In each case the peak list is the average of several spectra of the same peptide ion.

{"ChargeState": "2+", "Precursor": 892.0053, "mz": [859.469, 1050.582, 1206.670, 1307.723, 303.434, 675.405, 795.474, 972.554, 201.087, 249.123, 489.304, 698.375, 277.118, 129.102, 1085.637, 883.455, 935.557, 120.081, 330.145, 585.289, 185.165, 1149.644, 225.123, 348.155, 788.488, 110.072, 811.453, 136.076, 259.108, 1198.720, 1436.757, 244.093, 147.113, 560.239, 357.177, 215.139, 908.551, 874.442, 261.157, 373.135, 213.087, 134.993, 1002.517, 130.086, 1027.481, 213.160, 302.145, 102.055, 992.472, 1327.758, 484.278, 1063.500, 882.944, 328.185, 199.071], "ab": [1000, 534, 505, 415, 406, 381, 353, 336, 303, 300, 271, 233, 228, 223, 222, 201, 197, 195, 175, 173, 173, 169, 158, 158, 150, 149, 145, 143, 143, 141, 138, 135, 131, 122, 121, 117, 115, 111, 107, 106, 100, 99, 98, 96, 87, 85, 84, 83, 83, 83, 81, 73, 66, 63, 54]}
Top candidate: IVDGAELLIPM[Oxidation]AGLINK
Chance of being right: 99%
Theoretical neutral mass: 1781.9961 Da; Bond coverage: 9 of 16
Peak labels: imm. E at 102.055 | y1-H2O at 129.102 | y1-NH3 at 130.086 | y1 at 147.113 | a2 at 185.165 | b2 at 213.160 | int(DGA) at 244.093 | y2 at 261.157 | b3 at 328.185 | int(DGAE) at 373.135 | b6 at 585.289 | b7 at 698.375 | y8-CH4SO at 795.474 | b8 at 811.453 | y8 at 859.469 | y9-CH4SO at 908.551 | y9 at 972.554 | y10 at 1085.637 | y11 at 1198.720 | y12 at 1327.758

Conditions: Sampled organism(s): Escherichia coli. The data were collected using HCD fragmentation.